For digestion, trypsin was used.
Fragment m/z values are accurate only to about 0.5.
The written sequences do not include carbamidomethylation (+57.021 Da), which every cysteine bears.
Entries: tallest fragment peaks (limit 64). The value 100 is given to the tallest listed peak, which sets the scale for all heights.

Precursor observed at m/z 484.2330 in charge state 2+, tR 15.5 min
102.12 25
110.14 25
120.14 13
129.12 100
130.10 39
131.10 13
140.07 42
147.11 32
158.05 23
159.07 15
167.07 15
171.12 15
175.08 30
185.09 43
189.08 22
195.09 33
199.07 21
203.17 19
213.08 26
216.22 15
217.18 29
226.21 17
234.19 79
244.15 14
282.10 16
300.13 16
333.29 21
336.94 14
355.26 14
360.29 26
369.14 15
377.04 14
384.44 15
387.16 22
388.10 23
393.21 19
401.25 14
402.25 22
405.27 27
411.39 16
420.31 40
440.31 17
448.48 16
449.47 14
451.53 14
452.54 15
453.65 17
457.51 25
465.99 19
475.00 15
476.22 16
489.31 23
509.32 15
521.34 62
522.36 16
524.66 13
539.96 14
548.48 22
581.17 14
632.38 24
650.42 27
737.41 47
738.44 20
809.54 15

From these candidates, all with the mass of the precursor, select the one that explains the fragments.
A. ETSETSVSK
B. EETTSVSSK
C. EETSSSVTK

Answer: A
Count of matched b and y ions: 9 for A, 6 for B and 5 for C.

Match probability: 99%
Peak labels: 102.12 -> a1, 129.12 -> y1-18, 147.11 -> y1, 203.17 -> a2, 213.08 -> b2-18, 216.22 -> y2-18, 217.18 -> y2-17, 234.19 -> y2, 300.13 -> b3-18, 333.29 -> y3, 402.25 -> y4-18, 420.31 -> y4, 521.34 -> y5, 522.36 -> y5 13C, 632.38 -> y6-18, 650.42 -> y6, 737.41 -> y7, 738.44 -> y7 13C